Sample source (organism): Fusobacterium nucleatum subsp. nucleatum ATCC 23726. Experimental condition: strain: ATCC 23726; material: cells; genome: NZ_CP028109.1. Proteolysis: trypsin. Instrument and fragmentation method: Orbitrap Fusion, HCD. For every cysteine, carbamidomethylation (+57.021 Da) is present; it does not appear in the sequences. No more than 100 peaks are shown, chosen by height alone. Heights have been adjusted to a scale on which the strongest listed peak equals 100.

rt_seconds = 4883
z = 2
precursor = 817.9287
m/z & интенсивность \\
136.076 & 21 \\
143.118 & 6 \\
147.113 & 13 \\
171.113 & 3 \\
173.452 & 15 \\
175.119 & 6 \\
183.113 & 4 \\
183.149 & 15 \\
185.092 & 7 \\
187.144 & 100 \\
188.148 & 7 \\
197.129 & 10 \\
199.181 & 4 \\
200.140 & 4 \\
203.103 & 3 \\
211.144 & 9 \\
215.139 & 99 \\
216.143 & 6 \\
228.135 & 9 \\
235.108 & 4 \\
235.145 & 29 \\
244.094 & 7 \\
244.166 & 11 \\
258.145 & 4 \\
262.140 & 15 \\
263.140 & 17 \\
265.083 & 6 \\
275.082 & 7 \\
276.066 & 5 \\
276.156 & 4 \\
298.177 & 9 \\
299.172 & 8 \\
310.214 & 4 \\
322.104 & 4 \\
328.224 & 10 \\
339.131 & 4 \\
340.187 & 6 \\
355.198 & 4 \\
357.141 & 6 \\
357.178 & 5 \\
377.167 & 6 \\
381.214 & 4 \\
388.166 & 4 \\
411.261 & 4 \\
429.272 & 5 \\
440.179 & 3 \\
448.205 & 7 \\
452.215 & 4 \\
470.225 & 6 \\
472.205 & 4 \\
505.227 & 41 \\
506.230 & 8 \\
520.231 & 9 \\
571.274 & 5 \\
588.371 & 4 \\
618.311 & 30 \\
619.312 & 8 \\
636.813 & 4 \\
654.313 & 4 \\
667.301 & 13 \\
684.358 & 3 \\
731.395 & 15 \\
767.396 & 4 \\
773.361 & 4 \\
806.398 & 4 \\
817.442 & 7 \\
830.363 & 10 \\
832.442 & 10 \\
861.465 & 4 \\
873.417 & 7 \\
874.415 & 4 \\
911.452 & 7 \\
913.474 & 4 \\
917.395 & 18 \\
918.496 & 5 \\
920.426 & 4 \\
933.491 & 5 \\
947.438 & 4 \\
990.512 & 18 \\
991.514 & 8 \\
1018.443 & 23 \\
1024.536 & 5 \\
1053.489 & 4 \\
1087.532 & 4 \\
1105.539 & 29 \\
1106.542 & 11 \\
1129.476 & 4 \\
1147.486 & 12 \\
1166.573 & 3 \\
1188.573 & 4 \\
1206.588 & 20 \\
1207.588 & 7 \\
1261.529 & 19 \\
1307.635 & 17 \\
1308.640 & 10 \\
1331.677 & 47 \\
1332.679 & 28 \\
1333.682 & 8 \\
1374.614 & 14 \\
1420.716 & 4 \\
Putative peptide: TLITTDGTTLLGADDK
Certainty: confident
PTMs: none
Chemical formula: C69H119N17O28
Explained intensity: 52%
Bonds covered: 14 of 15
Measured neutral mass: 1633.843 Da
Assignments:
internal LG-28: 143.118
y1: 147.113
internal LG: 171.113
internal TT-18: 185.092
a2: 187.144
a2+i: 188.148
b2-18: 197.129
internal TT: 203.103
b2: 215.139
b2+i: 216.143
internal GAD: 244.094
y2: 262.140
b3-18: 310.214
b3: 328.224
internal LGAD: 357.178
y3: 377.167
b4-18: 411.261
b4: 429.272
y4: 448.205
y5: 505.227
y5+i: 506.230
y6: 618.311
y6+i: 619.312
b7-18: 684.358
y7: 731.395
y8: 832.442
y9: 933.491
y10: 990.512
y10+i: 991.514
y11-18: 1087.532
y11: 1105.539
y11+i: 1106.542
y12-18: 1188.573
y12: 1206.588
y12+i: 1207.588
y13: 1307.635
y13+i: 1308.640
y14: 1420.716